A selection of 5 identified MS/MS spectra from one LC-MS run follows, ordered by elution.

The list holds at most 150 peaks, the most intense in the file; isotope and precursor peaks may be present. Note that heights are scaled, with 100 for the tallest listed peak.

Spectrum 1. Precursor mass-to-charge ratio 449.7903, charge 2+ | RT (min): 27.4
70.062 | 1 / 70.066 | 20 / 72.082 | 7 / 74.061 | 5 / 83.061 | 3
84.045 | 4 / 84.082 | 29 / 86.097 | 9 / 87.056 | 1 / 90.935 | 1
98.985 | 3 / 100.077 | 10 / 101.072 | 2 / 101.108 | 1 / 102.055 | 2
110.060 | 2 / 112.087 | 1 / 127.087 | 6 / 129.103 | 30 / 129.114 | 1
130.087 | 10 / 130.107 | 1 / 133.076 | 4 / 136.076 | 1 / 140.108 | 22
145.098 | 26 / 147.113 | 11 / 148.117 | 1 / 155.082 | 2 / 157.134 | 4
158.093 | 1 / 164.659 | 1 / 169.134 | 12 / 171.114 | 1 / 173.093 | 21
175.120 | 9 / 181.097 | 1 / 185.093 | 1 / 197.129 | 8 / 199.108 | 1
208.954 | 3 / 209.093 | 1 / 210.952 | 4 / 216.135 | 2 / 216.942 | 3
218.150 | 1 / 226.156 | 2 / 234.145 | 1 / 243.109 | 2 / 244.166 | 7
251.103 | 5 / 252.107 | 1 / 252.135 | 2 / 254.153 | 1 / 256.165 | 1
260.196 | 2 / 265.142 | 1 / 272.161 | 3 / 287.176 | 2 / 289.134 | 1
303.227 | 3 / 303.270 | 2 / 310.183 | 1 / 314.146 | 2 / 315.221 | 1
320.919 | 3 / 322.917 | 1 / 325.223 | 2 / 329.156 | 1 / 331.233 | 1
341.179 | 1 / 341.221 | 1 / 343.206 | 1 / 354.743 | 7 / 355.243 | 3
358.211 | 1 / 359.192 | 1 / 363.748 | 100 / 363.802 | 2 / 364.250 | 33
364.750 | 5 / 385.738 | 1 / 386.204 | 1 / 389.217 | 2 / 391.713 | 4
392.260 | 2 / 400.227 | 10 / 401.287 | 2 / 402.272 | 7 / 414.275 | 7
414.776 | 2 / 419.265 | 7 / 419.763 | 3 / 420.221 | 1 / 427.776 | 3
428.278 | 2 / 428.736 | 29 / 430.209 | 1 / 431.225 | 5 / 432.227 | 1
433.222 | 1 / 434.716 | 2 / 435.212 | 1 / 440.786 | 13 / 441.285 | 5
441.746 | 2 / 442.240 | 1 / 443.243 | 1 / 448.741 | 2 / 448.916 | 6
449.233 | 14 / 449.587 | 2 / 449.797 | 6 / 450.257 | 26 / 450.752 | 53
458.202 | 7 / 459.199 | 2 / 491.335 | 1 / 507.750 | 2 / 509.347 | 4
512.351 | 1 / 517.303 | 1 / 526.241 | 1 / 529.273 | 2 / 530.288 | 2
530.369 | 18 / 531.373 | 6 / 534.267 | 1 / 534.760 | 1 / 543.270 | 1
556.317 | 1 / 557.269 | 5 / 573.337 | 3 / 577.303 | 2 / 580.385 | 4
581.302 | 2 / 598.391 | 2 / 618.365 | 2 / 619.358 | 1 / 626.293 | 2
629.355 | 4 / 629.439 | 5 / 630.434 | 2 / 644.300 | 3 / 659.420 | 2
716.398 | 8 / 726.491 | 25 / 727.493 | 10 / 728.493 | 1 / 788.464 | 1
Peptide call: ATPVKK(prop)AK
ID confidence: strong, 85%
Other possibilities: none found
Mods: propionylation on K6 | Elemental formula: C41H75N11O11 | Order not shown by the fragments: none
Marked peaks:
- 70.066: imm P
- 72.082: imm V
- 74.061: imm T
- 84.082: imm K-17
- 101.108: imm K
- 129.103: y1-18
- 130.087: y1-17
- 130.107: y1-18 iso1
- 145.098: a2
- 147.113: y1
- 148.117: y1 iso1
- 155.082: b2-18
- 169.134: int. PV-28
- 171.114: int. TP-28
- 173.093: b2
- 181.097: int. TP-18
- 197.129: int. PV
- 199.108: int. TP
- 218.150: y2
- 252.135: b3-18
- 256.165: int. K(prop)A
- 315.221: y5(2+)
- 325.223: int. PVK
- 341.221: b6(2+)
- 363.748: y6(2+)
- 364.250: y6(2+) iso1
- 364.750: y6(2+) iso2
- 402.272: y3
- 414.275: y7(2+)
- 414.776: y7(2+) iso1
- 440.786: precursor-18(2+)
- 441.285: precursor-18(2+) iso1
- 509.347: int. PVKK(prop)
- 530.369: y4
- 531.373: y4 iso1
- 580.385: int. PVKK(prop)A
- 629.439: y5
- 726.491: y6
- 727.493: y6 iso1
- 728.493: y6 iso2

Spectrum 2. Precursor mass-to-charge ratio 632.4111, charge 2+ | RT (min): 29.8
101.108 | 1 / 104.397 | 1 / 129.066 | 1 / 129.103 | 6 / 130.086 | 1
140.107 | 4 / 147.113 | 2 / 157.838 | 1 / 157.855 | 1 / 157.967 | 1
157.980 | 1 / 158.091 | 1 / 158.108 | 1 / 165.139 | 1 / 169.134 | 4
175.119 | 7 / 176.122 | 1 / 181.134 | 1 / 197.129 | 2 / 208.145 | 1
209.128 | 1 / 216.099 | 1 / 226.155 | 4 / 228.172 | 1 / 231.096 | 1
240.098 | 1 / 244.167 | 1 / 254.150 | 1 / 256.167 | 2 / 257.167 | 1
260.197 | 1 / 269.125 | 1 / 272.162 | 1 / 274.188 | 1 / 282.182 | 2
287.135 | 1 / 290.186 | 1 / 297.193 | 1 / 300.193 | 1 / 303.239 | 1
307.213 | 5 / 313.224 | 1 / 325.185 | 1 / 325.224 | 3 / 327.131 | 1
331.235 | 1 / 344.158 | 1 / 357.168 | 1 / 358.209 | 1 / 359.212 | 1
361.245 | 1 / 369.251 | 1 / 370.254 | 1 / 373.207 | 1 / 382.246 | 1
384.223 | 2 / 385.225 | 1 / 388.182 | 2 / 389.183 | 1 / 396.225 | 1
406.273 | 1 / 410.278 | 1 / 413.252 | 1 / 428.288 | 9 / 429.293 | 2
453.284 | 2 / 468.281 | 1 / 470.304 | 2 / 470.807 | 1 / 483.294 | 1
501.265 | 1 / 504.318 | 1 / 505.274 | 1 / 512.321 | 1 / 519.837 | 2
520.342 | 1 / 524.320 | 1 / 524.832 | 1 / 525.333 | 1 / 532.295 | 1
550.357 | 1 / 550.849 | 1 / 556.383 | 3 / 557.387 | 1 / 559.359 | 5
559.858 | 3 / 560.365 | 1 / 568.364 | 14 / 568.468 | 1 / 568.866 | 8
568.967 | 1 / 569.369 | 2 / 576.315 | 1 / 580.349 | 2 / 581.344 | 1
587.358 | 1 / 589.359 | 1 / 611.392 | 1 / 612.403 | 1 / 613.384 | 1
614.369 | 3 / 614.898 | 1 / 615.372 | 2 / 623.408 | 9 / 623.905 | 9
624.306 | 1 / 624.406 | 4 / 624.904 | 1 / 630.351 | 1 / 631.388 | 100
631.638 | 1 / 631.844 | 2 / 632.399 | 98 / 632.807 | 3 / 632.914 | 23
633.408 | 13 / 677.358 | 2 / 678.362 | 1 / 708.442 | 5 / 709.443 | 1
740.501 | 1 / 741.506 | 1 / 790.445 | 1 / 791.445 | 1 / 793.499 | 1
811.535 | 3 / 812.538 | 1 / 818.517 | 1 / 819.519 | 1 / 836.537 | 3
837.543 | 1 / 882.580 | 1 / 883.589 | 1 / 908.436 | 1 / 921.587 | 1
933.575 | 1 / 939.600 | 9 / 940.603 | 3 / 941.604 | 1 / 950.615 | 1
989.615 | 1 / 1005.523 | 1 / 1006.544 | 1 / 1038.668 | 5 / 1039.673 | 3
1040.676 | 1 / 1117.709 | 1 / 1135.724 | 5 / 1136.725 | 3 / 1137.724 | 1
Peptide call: KPVGAAK(prop)KPK(prop)K
ID confidence: strong, 90%
Other possibilities: none found
Mods: propionylation on K7 and propionylation on K10 | Elemental formula: C59H106N16O14 | Order not shown by the fragments: none
Marked peaks:
- 101.108: a1
- 129.066: int. GA
- 129.103: y1-18
- 130.086: y1-17
- 147.113: y1
- 169.134: int. PV-28
- 197.129: int. PV
- 208.145: b2-18
- 209.128: b2-17
- 226.155: b2
- 228.172: int. AK(prop)-28
- 254.150: b6-17(2+)
- 256.167: int. AK(prop)
- 282.182: int. PK(prop)
- 307.213: b3-18
- 313.224: y2-18
- 325.185: int. PVGA
- 325.224: b3
- 331.235: y2
- 382.246: b4
- 384.223: int. GAAK(prop)
- 385.225: int. GAAK(prop) iso1
- 396.225: int. PVGAA
- 406.273: y6(2+)
- 410.278: y3-18
- 428.288: y3
- 429.293: y3 iso1
- 453.284: b5
- 470.304: y8(2+)
- 470.807: y8(2+) iso1
- 519.837: y9(2+)
- 520.342: y9(2+) iso1
- 524.320: b6
- 550.357: b10-18(2+)
- 550.849: b10-17(2+)
- 556.383: y4
- 557.387: y4 iso1
- 559.359: b10(2+)
- 559.858: b10(2+) iso1
- 560.365: b10(2+) iso2
- 568.364: y10(2+)
- 568.866: y10(2+) iso1
- 569.369: y10(2+) iso2
- 580.349: int. PVGAAK(prop)
- 623.408: precursor-18(2+)
- 623.905: precursor-18(2+) iso1
- 624.406: precursor-18(2+) iso2
- 624.904: precursor-18(2+) iso3
- 708.442: b7
- 709.443: b7 iso1
- 740.501: y5
- 741.506: y5 iso1
- 811.535: y6
- 812.538: y6 iso1
- 836.537: b8
- 837.543: b8 iso1
- 882.580: y7
- 883.589: y7 iso1
- 939.600: y8
- 940.603: y8 iso1
- 941.604: y8 iso2
- 1038.668: y9
- 1039.673: y9 iso1
- 1040.676: y9 iso2
- 1117.709: b10
- 1135.724: y10
- 1136.725: y10 iso1
- 1137.724: y10 iso2

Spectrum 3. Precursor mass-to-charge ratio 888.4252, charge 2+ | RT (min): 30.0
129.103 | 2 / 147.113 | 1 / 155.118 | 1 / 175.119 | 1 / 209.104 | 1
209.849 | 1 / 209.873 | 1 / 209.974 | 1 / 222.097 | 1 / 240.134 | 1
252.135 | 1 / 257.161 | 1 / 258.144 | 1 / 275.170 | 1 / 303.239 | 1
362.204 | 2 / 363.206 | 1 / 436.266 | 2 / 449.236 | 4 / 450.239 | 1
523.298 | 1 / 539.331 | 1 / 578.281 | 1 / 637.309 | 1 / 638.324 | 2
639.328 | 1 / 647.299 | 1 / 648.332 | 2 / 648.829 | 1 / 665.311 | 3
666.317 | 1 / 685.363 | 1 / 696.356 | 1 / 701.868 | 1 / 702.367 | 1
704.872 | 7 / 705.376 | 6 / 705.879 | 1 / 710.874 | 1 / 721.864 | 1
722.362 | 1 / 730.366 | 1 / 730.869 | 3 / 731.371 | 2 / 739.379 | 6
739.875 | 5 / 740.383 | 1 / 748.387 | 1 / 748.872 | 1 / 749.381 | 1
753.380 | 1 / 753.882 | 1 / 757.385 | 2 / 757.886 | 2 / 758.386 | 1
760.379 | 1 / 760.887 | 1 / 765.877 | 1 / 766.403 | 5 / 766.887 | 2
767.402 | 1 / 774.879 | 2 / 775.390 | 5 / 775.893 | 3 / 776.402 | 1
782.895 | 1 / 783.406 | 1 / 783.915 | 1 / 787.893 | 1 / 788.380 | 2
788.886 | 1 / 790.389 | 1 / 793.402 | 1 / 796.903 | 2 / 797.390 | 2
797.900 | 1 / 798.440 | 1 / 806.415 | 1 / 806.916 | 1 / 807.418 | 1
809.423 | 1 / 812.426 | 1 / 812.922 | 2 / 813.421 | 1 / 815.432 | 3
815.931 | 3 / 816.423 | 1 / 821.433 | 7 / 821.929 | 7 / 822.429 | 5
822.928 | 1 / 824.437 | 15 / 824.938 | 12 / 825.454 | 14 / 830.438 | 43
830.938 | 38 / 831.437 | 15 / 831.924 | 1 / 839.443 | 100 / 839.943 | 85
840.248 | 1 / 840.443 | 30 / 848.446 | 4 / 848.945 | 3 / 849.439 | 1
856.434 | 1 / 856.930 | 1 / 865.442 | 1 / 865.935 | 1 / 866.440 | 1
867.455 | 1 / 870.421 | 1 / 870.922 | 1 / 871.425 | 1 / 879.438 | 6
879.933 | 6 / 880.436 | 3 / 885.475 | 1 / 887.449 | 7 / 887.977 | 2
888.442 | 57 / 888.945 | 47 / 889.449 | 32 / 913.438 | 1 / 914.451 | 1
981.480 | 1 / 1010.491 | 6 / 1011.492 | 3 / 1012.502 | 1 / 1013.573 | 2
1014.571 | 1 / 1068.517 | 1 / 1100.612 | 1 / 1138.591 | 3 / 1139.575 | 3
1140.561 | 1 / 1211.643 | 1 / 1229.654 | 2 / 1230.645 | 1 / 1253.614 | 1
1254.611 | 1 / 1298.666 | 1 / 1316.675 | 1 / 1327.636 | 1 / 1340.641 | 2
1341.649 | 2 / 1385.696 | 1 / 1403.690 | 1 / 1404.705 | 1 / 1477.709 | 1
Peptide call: LSS(ph)LRASTSKSESSQK
ID confidence: strong, 85%
Other possibilities: none found
Mods: phosphorylation on S3 | Elemental formula: C68H123N22O31P | Order not shown by the fragments: L1-S2, T8-S9
Marked peaks:
- 129.103: y1-18
- 147.113: y1
- 257.161: y2-18
- 258.144: y2-17
- 275.170: y2
- 362.204: y3
- 363.206: y3 iso1
- 449.236: y4
- 450.239: y4 iso1
- 539.331: b5-98
- 578.281: y5
- 637.309: b5
- 647.299: y6-18
- 648.332: y12(2+)
- 648.829: y12(2+) iso1
- 665.311: y6
- 666.317: y6 iso1
- 696.356: y13-17(2+)
- 702.367: b14-98(2+)
- 704.872: y13(2+)
- 705.376: y13(2+) iso1
- 705.879: y13(2+) iso2
- 739.379: y14-98(2+)
- 739.875: y14-98(2+) iso1
- 740.383: y14-98(2+) iso2
- 775.390: y7-18
- 782.895: y15-98(2+)
- 788.380: y14(2+)
- 788.886: y14(2+) iso1
- 793.402: y7
- 798.440: b8-98
- 839.443: precursor-98(2+)
- 839.943: precursor-98(2+) iso1
- 840.443: precursor-98(2+) iso2
- 885.475: b9-98
- 981.480: y9
- 1013.573: b10-98
- 1014.571: b10-98 iso1
- 1068.517: y10
- 1100.612: b11-98
- 1229.654: b12-98
- 1316.675: b13-98
- 1327.636: b12

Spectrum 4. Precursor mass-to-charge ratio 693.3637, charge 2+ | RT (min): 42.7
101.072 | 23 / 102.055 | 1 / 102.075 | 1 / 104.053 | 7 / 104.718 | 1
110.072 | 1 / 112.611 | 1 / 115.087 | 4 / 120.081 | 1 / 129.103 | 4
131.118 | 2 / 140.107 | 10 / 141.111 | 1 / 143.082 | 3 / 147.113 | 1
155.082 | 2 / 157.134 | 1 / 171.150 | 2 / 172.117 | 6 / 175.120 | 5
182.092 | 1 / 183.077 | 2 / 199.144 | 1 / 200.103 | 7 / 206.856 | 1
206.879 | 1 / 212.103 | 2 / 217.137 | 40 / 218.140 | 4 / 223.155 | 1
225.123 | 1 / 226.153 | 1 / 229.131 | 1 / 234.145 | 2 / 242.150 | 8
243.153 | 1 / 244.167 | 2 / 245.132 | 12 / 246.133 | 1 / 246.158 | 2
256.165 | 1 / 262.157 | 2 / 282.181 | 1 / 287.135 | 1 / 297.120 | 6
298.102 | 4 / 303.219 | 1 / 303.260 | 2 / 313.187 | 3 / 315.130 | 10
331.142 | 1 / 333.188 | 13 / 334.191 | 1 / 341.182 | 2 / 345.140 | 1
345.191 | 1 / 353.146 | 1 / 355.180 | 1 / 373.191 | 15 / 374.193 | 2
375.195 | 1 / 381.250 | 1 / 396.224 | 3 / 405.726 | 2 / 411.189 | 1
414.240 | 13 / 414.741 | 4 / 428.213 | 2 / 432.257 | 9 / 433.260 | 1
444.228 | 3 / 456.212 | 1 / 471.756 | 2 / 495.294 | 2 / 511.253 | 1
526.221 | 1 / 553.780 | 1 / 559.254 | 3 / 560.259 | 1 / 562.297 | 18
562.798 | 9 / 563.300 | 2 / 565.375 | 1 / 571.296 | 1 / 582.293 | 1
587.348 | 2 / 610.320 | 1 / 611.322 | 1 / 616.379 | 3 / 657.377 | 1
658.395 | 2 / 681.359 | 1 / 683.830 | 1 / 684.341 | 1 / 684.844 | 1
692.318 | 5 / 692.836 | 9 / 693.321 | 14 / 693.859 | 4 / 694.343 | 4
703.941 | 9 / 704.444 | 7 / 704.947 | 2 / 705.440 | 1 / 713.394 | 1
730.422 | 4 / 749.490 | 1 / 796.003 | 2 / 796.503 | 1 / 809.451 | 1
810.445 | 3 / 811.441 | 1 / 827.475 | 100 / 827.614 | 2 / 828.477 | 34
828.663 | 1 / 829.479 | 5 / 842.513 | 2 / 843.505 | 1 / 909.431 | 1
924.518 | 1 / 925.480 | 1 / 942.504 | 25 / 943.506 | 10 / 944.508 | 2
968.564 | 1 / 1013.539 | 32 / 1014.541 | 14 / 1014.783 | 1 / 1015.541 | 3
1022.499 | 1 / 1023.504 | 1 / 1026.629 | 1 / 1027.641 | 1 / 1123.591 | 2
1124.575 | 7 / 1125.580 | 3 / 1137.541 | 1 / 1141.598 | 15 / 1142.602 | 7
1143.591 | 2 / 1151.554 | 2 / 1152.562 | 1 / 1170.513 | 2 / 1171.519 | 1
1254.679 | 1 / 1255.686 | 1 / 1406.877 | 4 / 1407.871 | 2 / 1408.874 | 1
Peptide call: MLQADPNK(prop)VSAR
ID confidence: strong, 90%
Other possibilities: none found
Mods: propionylation on K8 | Elemental formula: C58H100N18O19S | Order not shown by the fragments: none
Marked peaks:
- 101.072: imm Q
- 102.075: imm Q iso1
- 104.053: imm M
- 175.120: y1
- 200.103: int. QA
- 212.103: int. PN
- 217.137: a2
- 218.140: a2 iso1
- 229.131: y2-17
- 242.150: int. LQ
- 243.153: int. LQ iso1
- 245.132: b2
- 246.133: b2 iso1
- 246.158: y2
- 313.187: int. LQA
- 315.130: int. QAD
- 333.188: y3
- 334.191: y3 iso1
- 355.180: b3-18
- 373.191: b3
- 374.193: b3 iso1
- 396.224: int. PNK(prop)
- 405.726: y7-17(2+)
- 414.240: y7(2+)
- 414.741: y7(2+) iso1
- 428.213: int. LQAD
- 432.257: y4
- 433.260: y4 iso1
- 444.228: b4
- 471.756: y8(2+)
- 495.294: int. PNK(prop)V
- 511.253: int. DPNK(prop)
- 559.254: b5
- 560.259: b5 iso1
- 562.297: y10-18(2+)
- 562.798: y10-18(2+) iso1
- 563.300: y10-18(2+) iso2
- 616.379: y5
- 713.394: y6-17
- 730.422: y6
- 810.445: y7-17
- 827.475: y7
- 828.477: y7 iso1
- 829.479: y7 iso2
- 925.480: y8-17
- 942.504: y8
- 943.506: y8 iso1
- 944.508: y8 iso2
- 1013.539: y9
- 1014.541: y9 iso1
- 1015.541: y9 iso2
- 1123.591: y10-18
- 1124.575: y10-17
- 1125.580: y10-17 iso1
- 1141.598: y10
- 1142.602: y10 iso1
- 1254.679: y11
- 1255.686: y11 iso1

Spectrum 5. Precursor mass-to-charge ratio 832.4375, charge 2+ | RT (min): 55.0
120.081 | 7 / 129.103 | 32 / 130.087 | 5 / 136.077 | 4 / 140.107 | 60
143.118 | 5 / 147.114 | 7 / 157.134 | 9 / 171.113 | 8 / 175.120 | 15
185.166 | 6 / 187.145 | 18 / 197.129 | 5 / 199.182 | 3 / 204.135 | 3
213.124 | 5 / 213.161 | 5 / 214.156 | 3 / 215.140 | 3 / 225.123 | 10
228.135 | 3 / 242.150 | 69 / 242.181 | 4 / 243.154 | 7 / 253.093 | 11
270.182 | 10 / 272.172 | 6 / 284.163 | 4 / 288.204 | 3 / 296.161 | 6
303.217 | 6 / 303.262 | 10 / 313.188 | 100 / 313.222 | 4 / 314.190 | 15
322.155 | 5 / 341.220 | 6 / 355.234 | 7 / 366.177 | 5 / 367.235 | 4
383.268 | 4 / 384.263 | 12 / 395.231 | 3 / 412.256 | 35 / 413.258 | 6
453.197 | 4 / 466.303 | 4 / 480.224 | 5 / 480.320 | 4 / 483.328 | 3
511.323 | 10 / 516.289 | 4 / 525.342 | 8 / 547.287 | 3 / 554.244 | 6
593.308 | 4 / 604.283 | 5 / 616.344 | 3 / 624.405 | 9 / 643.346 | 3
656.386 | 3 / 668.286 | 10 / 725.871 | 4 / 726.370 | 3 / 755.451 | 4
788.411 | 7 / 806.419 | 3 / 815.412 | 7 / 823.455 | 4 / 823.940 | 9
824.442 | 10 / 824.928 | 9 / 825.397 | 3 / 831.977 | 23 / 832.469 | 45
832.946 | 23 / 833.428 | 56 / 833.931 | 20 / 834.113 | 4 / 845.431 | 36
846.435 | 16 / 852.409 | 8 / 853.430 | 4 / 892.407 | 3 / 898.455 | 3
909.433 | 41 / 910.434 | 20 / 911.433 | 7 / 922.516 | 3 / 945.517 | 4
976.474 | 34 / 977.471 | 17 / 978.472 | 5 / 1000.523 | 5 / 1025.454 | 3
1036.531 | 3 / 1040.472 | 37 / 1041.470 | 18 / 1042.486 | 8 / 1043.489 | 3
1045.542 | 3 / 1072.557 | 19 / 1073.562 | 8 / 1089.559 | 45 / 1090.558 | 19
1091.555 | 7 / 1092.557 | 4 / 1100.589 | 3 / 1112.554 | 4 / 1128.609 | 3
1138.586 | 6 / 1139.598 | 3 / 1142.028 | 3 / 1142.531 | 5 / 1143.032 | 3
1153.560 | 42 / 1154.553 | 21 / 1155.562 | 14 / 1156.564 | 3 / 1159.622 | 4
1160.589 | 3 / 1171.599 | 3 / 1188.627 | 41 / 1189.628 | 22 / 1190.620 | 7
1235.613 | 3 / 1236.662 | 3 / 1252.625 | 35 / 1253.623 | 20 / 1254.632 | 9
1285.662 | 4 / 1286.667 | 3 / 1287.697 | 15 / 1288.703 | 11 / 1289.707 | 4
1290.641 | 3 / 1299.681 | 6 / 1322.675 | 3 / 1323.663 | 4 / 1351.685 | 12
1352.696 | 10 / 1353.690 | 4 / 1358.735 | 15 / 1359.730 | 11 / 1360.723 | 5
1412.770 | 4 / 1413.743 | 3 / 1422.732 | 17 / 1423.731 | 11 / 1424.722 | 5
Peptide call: GK(prop)AVVLMGK(prop)NTMM(ox)R
ID confidence: strong, 85%
Other possibilities: GK(prop)AVVLMGK(prop)NTM(ox)MR (very weak, 5%)
Mods: propionylation on K2, propionylation on K9 and oxidation on M13 | Elemental formula: C70H126N20O20S3 | Order not shown by the fragments: G1-K2
Marked peaks, taking the likeliest candidate:
- 143.118: int. AV-28
- 171.113: int. AV
- 175.120: y1
- 185.166: int. VL-28
- 213.161: int. VL
- 214.156: a2
- 225.123: b2-17
- 242.150: b2
- 243.154: b2 iso1
- 270.182: int. AVV
- 296.161: b3-17
- 313.188: b3
- 314.190: b3 iso1
- 322.155: y2
- 355.234: int. K(prop)AV
- 383.268: int. AVVL
- 384.263: a4
- 395.231: b4-17
- 412.256: b4
- 413.258: b4 iso1
- 453.197: y3
- 483.328: a5
- 511.323: b5
- 554.244: y4
- 624.405: b6
- 668.286: y5
- 755.451: b7
- 788.411: y6-64
- 845.431: y7-64
- 846.435: y7-64 iso1
- 852.409: y6
- 892.407: y7-17
- 909.433: y7
- 910.434: y7 iso1
- 911.433: y7 iso2
- 976.474: y8-64
- 977.471: y8-64 iso1
- 978.472: y8-64 iso2
- 1040.472: y8
- 1041.470: y8 iso1
- 1089.559: y9-64
- 1090.558: y9-64 iso1
- 1091.555: y9-64 iso2
- 1092.557: y9-64 iso3
- 1153.560: y9
- 1154.553: y9 iso1
- 1155.562: y9 iso2
- 1156.564: y9 iso3
- 1188.627: y10-64
- 1189.628: y10-64 iso1
- 1252.625: y10
- 1253.623: y10 iso1
- 1254.632: y10 iso2
- 1287.697: y11-64
- 1288.703: y11-64 iso1
- 1289.707: y11-64 iso2
- 1351.685: y11
- 1352.696: y11 iso1
- 1353.690: y11 iso2
- 1358.735: y12-64
- 1359.730: y12-64 iso1
- 1360.723: y12-64 iso2
- 1422.732: y12
- 1423.731: y12 iso1

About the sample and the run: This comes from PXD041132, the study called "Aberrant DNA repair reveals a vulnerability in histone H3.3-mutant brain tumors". Organism(s): Homo sapiens. The study asks how pediatric glioma histone H3.3 mutations (K27M, G34R, G34V) affect histone modifications alongside aberrant DNA repair. U2OS cells expressing SNAP-tagged wild-type or mutant H3.3 were extracted, and histone bands were profiled for post-translational modifications by label-free LC-MS/MS, with solvent blanks included. Sample details: strain: U2OS; material: cells (histone gel bands from total extract). Digestion was done with trypsin. The instrument in this experiment was Q Exactive HF; ions were fragmented by HCD.